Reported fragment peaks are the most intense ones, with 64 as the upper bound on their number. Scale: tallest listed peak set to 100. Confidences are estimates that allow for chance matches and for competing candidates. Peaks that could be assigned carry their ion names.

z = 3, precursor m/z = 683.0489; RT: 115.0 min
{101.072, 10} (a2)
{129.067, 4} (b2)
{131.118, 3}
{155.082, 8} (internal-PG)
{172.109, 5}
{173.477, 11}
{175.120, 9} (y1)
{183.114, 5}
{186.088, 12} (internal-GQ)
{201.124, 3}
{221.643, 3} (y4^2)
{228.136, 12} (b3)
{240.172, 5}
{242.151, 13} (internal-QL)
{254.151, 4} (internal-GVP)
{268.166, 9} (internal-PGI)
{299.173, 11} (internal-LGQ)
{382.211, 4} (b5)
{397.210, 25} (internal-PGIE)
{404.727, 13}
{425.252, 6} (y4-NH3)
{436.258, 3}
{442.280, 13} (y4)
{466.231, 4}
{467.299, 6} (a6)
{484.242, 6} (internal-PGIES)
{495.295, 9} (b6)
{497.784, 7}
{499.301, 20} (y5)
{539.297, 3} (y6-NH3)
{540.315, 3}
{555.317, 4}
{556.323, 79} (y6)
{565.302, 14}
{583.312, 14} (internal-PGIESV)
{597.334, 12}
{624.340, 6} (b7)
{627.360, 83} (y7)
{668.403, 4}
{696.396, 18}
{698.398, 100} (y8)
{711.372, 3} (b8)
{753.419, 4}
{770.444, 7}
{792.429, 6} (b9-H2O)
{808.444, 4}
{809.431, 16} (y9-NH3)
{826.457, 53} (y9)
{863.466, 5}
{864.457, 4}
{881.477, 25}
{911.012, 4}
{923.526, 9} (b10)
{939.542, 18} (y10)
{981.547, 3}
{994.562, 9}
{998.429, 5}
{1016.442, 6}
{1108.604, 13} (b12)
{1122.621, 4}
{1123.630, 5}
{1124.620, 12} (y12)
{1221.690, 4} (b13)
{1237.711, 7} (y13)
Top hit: AGVPGIESVLGQLQAAGGPGLR (99%)
Formula: C89H151N27O28 | Calculated monoisotopic mass: 2046.1222 Da | Error: +1.3 ppm | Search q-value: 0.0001 | Protein match: Methyl-accepting chemotaxis protein (DVU_0591, Q72EI7) | Protein positions: 197-218

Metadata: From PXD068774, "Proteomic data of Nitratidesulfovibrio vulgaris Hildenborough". The material is from Nitratidesulfovibrio vulgaris str. Hildenborough. Sample details: strain: Hildenborough DSM 644; material: whole cell pellet; treatment: no sulfamethoxazole; dose: 0 µM; medium: hydrogen, acetate, sulfate; time: day 31, late stationary phase; extract: tryptic digest of crude extract. Protease for the digest: trypsin. How were the spectra acquired? On Orbitrap Fusion, using HCD.